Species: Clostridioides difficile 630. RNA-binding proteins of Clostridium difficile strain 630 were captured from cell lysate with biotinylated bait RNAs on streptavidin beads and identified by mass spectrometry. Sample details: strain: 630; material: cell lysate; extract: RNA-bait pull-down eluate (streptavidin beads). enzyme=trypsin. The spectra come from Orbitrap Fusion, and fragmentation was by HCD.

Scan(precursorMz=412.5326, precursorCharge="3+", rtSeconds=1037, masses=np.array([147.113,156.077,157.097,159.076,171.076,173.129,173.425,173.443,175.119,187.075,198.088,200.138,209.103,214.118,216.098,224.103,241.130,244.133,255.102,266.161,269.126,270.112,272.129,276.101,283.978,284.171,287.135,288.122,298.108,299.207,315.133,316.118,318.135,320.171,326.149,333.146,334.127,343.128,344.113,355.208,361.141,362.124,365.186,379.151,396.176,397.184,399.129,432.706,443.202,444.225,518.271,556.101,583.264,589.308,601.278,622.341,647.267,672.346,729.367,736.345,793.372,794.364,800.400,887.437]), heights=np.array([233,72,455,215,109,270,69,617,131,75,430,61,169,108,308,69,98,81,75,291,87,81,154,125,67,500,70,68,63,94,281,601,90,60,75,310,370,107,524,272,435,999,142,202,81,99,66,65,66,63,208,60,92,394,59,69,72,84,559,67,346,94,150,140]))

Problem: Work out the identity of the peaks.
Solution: 147.113 y1 +K, 284.171 y2 +H, 355.208 y3 +A, 518.271 y4 +Y, 589.308 y5 +A, 736.345 y6 +M(+15.99), 793.372 y7 +G, 397.184 y7²⁺, 432.706 y8²⁺ +A, 157.097 b2 +GV, 214.118 b3 +G, 266.161 y2-H2O, 672.346 y6-CH4SO, 729.367 y7-CH4SO, 365.186 y7-CH4SO²⁺, 800.400 y8-CH4SO, 887.437 y9-CH4SO, 198.088 internal GAS-H2O, 216.098 internal GAS, 276.101 internal AGM(+15.99), 287.135 internal GASA, 443.202 internal AYAH

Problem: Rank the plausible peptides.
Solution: {"GVGASAGM(+15.99)AYAHK": "very strong, 99%"}

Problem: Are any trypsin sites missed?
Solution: Zero.

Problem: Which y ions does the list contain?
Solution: y1, y2, y3, y4, y5, y6, y7 and y8.

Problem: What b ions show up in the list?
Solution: b2 and b3.

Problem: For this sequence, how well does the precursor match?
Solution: Error in ppm: -0.4 (calculated m/z 412.5328).